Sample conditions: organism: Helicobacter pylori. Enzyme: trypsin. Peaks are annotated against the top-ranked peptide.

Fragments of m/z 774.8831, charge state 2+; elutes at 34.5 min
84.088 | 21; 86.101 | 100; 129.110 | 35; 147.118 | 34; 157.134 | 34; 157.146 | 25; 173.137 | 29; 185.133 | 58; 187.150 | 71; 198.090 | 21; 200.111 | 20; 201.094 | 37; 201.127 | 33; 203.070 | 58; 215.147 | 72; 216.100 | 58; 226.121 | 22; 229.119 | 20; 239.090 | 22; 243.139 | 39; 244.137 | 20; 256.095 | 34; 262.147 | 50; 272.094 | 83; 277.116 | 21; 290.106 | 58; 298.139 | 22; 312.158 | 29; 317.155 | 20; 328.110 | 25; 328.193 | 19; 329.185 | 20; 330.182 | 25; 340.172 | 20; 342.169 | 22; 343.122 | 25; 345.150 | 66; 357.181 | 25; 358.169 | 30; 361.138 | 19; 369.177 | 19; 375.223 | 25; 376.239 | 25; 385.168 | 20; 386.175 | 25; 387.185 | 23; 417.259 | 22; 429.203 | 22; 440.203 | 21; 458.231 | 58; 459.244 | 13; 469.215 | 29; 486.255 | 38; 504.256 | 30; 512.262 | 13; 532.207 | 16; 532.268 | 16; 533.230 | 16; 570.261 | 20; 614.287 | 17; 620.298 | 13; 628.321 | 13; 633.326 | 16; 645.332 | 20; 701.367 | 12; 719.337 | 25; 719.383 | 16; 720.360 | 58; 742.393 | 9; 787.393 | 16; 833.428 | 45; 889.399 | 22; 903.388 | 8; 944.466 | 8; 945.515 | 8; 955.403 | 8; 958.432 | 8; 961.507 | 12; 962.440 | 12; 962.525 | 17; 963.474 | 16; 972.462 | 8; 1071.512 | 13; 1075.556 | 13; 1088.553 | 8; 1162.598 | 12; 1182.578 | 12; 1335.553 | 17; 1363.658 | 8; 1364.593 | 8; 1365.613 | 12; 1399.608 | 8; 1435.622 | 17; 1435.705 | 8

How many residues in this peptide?
It contains 14 residues.

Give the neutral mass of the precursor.
It comes to 1547.752 Da, via (m/z − 1.00728) × 2.

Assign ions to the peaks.
* 147.118 = y1 +K
* 262.147 = y2 +D
* 375.223 = y3 +I
* 504.256 = y4 +E
* 633.326 = y5 +Q(deam)
* 720.360 = y6 +S
* 833.428 = y7 +I
* 962.440 = y8 +E
* 1075.556 = y9 +L
* 1162.598 = y10 +S
* 1364.593 = y12 +SD
* 1435.705 = y13 +A
* 185.133 = b2 +IA
* 387.185 = b4 +SD
* 244.137 = y2-H2O
* 486.255 = y4-H2O
* 944.466 = y8-H2O
* 369.177 = b4-H2O
* 157.134 = a2
* 272.094 = int. SDS-H2O
* 290.106 = int. SDS
* 358.169 = int. EID
* 361.138 = int. ASDS
* 1365.613 = y12 iso1

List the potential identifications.
IASDSLEISQ(deam)EIDK
Confidence: 98%
Alternative assignments: none close

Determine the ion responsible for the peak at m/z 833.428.
The annotation at m/z 833.428 is y7, which stands for the last 7 residues (ISQEIDK), charge 1+.

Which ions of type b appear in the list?
b2 and b4.

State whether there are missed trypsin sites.
Count: 0.

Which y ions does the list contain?
y1, y2, y3, y4, y5, y6, y7, y8, y9, y10, y12 and y13.